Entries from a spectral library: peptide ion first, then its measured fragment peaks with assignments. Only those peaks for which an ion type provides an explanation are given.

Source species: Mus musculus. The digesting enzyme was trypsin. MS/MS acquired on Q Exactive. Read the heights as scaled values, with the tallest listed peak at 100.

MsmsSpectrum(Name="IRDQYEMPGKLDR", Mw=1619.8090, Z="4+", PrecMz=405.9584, mass_to_charge=np.array([136.076, 175.119, 253.166, 272.136, 283.176, 293.113, 343.203, 385.220, 400.193, 403.230, 408.723, 464.239, 485.282, 496.253, 511.290, 513.279, 531.324, 563.261, 588.346, 648.346, 659.315, 668.371, 676.347, 685.399, 777.391, 788.356, 805.384, 816.445, 945.483]), RelativeIntensity=np.array([9, 6, 4, 3, 3, 3, 55, 16, 4, 15, 7, 7, 10, 3, 4, 31, 12, 5, 75, 12, 8, 7, 10, 100, 10, 11, 20, 7, 3]), ion=["imm(Y)", "y1", "b2-NH3", "y2-H2O", "internal-PGK", "internal-YE", "y6^2", "b3", "internal-RDQ", "y3", "y7^2", "y8-H2O^2", "a4", "b4-NH3", "internal-PGKLD", "b4", "y4", "internal-RDQY", "y5", "a5", "b5-NH3", "y6-NH3", "b5", "y6", "a6", "b6-NH3", "b6", "y7", "y8"])
Confidence in the match: 0.99

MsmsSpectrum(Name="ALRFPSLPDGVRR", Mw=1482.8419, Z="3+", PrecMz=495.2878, mass_to_charge=np.array([120.081, 157.134, 175.119, 244.159, 301.672, 341.686, 350.198, 470.288, 487.309, 488.300, 498.782, 525.275, 584.323, 585.308, 602.337, 644.390, 654.373, 672.382, 681.372, 682.354, 699.386, 757.473, 785.462, 997.543]), RelativeIntensity=np.array([17, 32, 11, 40, 17, 11, 29, 11, 21, 11, 11, 13, 31, 14, 21, 25, 50, 77, 35, 14, 25, 100, 61, 82]), ion=["imm(F)", "a2", "y1", "y4^2", "y5^2", "y6-NH3^2", "y6^2", "b4-H2O", "y4", "b4", "y9^2", "internal-PDGVR", "y5-H2O", "y5-NH3", "y5", "a6", "b6-H2O", "b6", "y6-H2O", "y6-NH3", "y6", "a7", "b7", "b9"])
Confidence in the match: 0.99